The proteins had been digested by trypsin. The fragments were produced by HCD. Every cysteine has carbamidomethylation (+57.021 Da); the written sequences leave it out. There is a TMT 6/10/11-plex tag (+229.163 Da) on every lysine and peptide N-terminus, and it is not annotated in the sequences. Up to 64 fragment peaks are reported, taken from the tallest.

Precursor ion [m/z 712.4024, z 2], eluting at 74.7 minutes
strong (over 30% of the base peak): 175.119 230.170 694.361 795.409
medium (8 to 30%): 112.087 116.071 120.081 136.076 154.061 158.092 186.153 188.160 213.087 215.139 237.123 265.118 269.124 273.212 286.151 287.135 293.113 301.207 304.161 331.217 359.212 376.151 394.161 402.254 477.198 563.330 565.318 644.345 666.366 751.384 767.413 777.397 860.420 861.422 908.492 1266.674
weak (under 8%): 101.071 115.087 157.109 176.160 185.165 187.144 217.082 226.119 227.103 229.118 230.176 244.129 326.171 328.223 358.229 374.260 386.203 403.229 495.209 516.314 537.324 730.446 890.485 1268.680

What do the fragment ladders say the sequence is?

The precursor, m/z 712.4024 with charge state 2+, has neutral mass 1422.790 Da.

With water plus a proton (19.018) as the starting point, the y ladder from the C-terminus reads:
y1 175.119: +156.101 = R
y2 304.161: +129.042 = E
y3 403.229: +99.068 = V
y4 516.314: +113.085 = L/I
y6 730.446: +214.132 = a mass that would fit L/I + T
From the last y ion up to MH+: 693.35 = residues left unassigned

b series, reading in from the N-terminus, initial value a proton (1.007):
b1 301.207: +300.200 = A with the terminal +229.16
b2 402.254: +101.047 = T
b3 565.318: +163.064 = Y
b4 694.361: +129.043 = E
b5 795.409: +101.048 = T
b6 908.492: +113.083 = L/I

Matched peptide: ATYETILVER. Calculated mass: 1422.792 Da. The steps do not tell L from I, so the letters chosen there are not shown by the ladders.

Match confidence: confident
Peak annotations: 175.119: y(1), 304.161: y(2), 403.229: y(3), 516.314: y(4), 730.446: y(6), 301.207: b(1), 402.254: b(2), 565.318: b(3), 694.361: b(4), 795.409: b(5), 908.492: b(6), 157.109: y(1)-H2O, 158.092: y(1)-NH3, 286.151: y(2)-H2O, 287.135: y(2)-NH3, 386.203: y(3)-NH3, 777.397: b(5)-H2O, 890.485: b(6)-H2O, 273.212: a(1), 374.260: a(2), 537.324: a(3), 666.366: a(4), 767.413: a(5), 187.144: int(TI-CO), 215.139: int(TI), 229.118: int(VE), 237.123: int(TY-CO), 265.118: int(TY), 293.113: int(YE), 328.223: int(TIL), 376.151: int(TYE-H2O), 394.161: int(TYE), 495.209: int(TYET), 112.087: imm R-NH3, 136.076: imm Y, 230.170: cleaved tag